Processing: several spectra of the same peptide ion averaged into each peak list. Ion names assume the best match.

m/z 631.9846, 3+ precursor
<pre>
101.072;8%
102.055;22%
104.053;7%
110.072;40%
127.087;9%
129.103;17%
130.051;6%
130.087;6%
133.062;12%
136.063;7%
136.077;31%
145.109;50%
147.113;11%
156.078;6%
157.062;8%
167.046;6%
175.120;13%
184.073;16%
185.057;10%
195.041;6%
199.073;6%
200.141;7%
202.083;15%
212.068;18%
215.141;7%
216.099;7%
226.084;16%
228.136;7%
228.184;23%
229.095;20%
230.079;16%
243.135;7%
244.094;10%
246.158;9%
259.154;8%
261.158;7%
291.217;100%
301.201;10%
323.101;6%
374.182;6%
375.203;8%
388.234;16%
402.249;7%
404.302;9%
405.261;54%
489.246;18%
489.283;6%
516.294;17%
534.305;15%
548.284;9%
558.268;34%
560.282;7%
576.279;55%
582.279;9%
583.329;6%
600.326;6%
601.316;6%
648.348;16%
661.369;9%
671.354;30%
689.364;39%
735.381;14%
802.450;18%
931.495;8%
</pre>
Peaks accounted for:
102.06,imm(E)
145.11,intact tag
184.07,internal-NS-H2O
202.08,internal-NS
215.14,internal-LE-CO
216.10,internal-EN-CO
226.08,internal-EN-H2O
229.10,internal-NN
243.14,internal-LE
244.09,internal-EN
246.16,b1
291.22,y1
375.20,b2
388.23,y2-NH3
405.26,y2
489.25,b3
516.29,y3-H2O
534.31,y3
548.28,a4
558.27,b4-H2O
576.28,b4
648.35,y4
661.37,a5
671.35,b5-H2O
689.36,b5
735.38,y5
802.45,b6
931.50,b7
What it could be:
1. [iTRAQ4plex]-TENSLLENNSNENK[iTRAQ4plex] | very strong, 99%
PTMs: an iTRAQ 4-plex tag on the N-terminus and an iTRAQ 4-plex tag on K14
Elemental formula: C71[13C]6H128N22[15N]2O31
Monoisotopic mass: 1892.9319 Da
Stretches of unproven order: none

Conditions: The sample analysed here came from Plasmodium falciparum. Fragmentation type: HCD.